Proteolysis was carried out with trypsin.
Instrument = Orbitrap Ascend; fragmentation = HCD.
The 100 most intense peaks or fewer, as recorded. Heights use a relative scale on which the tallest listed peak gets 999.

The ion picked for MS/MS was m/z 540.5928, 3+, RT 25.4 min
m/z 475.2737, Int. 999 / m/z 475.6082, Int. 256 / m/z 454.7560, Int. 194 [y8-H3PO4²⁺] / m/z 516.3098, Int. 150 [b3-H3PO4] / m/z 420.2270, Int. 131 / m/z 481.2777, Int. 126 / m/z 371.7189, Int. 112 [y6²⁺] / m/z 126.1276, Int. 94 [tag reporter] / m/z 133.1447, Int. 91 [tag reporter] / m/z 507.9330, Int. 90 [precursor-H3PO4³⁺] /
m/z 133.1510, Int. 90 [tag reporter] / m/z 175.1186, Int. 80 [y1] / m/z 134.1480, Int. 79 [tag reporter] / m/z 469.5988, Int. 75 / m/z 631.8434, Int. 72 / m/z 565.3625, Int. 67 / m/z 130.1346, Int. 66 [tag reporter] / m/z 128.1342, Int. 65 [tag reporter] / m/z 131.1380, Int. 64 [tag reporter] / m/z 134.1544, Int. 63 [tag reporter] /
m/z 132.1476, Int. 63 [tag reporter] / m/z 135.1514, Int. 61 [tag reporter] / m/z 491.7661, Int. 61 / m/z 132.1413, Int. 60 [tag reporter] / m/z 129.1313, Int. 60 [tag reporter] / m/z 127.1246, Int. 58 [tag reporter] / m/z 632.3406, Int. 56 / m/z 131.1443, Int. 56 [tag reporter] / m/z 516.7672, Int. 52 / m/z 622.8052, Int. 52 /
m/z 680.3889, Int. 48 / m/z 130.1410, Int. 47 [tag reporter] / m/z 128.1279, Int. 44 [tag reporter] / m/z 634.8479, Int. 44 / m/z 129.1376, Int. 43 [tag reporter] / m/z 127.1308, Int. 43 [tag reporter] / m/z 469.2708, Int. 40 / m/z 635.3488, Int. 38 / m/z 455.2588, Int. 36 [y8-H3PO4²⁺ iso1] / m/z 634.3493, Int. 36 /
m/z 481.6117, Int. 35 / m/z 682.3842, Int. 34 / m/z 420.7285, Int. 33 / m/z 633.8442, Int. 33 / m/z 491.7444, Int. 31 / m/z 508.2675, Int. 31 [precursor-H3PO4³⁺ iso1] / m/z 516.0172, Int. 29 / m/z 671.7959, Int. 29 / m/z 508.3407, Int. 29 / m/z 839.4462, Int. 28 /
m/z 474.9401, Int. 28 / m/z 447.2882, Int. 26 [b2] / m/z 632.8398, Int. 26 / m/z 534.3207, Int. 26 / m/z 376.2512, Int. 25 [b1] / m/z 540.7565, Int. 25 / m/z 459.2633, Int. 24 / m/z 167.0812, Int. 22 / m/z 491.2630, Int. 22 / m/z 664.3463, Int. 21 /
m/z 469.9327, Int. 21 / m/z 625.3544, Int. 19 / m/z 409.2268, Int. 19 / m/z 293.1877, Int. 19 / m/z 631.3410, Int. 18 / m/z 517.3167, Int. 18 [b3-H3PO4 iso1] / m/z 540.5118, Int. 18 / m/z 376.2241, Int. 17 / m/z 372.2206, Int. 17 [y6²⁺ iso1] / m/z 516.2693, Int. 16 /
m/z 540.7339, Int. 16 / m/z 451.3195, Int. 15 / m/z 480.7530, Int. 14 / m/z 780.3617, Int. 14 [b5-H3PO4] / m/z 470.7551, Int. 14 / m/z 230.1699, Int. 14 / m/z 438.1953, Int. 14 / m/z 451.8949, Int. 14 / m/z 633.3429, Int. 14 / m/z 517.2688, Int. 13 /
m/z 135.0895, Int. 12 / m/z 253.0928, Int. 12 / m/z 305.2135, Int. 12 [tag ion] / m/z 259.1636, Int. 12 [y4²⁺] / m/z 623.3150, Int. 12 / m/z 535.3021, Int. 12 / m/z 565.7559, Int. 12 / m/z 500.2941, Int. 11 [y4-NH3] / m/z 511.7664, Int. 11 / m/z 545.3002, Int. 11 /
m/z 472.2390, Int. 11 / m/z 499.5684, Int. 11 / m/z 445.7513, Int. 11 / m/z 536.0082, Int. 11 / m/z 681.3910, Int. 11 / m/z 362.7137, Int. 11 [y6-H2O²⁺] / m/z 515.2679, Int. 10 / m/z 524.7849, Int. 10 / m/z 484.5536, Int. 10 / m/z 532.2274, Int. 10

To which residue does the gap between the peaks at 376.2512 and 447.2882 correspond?
Subtraction gives 71.0370, which matches the residue mass of alanine (A) (71.0371).

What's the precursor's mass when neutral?
Taking the proton mass 1.00728 off the m/z and then multiplying by 3 gives 1618.757 Da.

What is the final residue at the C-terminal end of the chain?
Residue: arginine (R).

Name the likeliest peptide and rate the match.
[TMTpro]-AAS[Phospho]PS[Phospho]PQSVRR - 0.99

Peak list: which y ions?
y1, y4 and y6.

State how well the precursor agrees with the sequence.
A theoretical m/z of 540.5924 puts the error at +0.7 ppm.